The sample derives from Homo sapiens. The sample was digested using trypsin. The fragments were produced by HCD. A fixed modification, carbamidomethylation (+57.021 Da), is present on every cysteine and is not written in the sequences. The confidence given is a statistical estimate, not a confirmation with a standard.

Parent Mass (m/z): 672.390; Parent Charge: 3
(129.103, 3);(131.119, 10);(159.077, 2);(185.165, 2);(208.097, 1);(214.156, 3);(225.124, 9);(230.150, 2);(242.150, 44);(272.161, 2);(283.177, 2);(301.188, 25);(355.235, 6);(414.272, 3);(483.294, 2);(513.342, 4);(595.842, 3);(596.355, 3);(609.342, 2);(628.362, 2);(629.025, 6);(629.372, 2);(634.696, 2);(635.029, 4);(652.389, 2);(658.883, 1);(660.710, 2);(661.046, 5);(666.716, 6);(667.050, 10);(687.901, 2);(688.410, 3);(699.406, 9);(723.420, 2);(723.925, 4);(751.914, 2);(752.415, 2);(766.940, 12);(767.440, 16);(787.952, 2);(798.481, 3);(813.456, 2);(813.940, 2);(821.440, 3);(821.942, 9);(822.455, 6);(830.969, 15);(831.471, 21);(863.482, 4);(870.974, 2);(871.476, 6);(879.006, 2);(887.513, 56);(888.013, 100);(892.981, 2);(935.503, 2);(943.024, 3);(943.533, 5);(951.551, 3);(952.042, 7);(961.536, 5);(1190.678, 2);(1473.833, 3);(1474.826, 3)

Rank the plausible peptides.
LQLQSAAITKYVADVLPGK [near certain, 99%]

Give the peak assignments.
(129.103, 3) [y_1-H2O];(131.119, 10) [unknown];(159.077, 2) [internal-SA];(185.165, 2) [unknown];(208.097, 1) [unknown];(214.156, 3) [a_2];(225.124, 9) [b_2-NH3];(230.150, 2) [internal-TK];(242.150, 44) [b_2];(272.161, 2) [unknown];(283.177, 2) [y_3-H2O];(301.188, 25) [y_3];(355.235, 6) [b_3];(414.272, 3) [y_4];(483.294, 2) [b_4];(513.342, 4) [y_5];(595.842, 3) [y_11++];(596.355, 3) [unknown];(609.342, 2) [b_11++];(628.362, 2) [y_6];(629.025, 6) [unknown];(629.372, 2) [unknown];(634.696, 2) [y_18+++];(635.029, 4) [y_18+++ iso1];(652.389, 2) [y_12++];(658.883, 1) [b_12++];(660.710, 2) [unknown];(661.046, 5) [unknown];(666.716, 6) [parent-NH3+++];(667.050, 10) [parent-NH3+++ iso1];(687.901, 2) [y_13++];(688.410, 3) [unknown];(699.406, 9) [y_7];(723.420, 2) [y_14++];(723.925, 4) [y_14++ iso1];(751.914, 2) [b_14++];(752.415, 2) [b_14++ iso1];(766.940, 12) [y_15++];(767.440, 16) [y_15++ iso1];(787.952, 2) [unknown];(798.481, 3) [y_8];(813.456, 2) [unknown];(813.940, 2) [unknown];(821.440, 3) [unknown];(821.942, 9) [unknown];(822.455, 6) [y_16-NH3++];(830.969, 15) [y_16++];(831.471, 21) [y_16++ iso1];(863.482, 4) [unknown];(870.974, 2) [unknown];(871.476, 6) [unknown];(879.006, 2) [y_17-NH3++];(887.513, 56) [y_17++];(888.013, 100) [y_17++ iso1];(892.981, 2) [unknown];(935.503, 2) [unknown];(943.024, 3) [y_18-NH3++];(943.533, 5) [y_9-H2O];(951.551, 3) [y_18++];(952.042, 7) [unknown];(961.536, 5) [y_9];(1190.678, 2) [y_11];(1473.833, 3) [unknown];(1474.826, 3) [unknown]